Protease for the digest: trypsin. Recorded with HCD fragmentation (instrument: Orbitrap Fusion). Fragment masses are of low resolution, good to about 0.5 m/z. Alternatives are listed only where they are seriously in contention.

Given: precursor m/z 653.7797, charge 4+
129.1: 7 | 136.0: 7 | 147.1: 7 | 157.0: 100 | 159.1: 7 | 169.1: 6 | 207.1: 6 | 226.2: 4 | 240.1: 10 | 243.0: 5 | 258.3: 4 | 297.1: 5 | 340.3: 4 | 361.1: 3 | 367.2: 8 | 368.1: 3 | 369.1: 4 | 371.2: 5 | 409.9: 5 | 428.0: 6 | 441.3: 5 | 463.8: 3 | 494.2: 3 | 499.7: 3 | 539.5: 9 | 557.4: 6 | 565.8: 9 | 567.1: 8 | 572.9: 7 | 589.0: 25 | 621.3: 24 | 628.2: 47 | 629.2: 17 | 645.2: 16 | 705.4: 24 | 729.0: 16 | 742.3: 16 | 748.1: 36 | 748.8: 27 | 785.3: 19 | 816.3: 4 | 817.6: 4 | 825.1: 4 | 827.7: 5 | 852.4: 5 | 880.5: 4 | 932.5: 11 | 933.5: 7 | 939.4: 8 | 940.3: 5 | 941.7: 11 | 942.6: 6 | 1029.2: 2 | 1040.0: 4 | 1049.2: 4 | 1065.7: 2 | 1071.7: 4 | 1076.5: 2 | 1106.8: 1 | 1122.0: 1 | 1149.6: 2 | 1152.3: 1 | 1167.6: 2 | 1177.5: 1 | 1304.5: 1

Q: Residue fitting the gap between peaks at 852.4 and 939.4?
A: It works out to 87.0, which fits serine (S) (residue mass 87.0).

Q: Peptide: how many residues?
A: Length: 27 residues.

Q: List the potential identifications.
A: (ac)-AEQGAGGDGHRGGDGATHSDPASDGYK
Estimated confidence: 99%

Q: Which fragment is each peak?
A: {"129.1": "y1-H2O", "136.0": "Y immonium", "147.1": "y1", "243.0": "b2", "367.2": "y3", "369.1": "y7²⁺", "371.2": "b3", "645.2": "b14-H2O²⁺ or y13-NH3²⁺", "729.0": "y23³⁺", "748.1": "y24³⁺", "785.3": "b9", "852.4": "y8", "939.4": "y9", "940.3": "y9+i", "1076.5": "y10", "1177.5": "y11"}

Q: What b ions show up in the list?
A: b2, b3 and b9.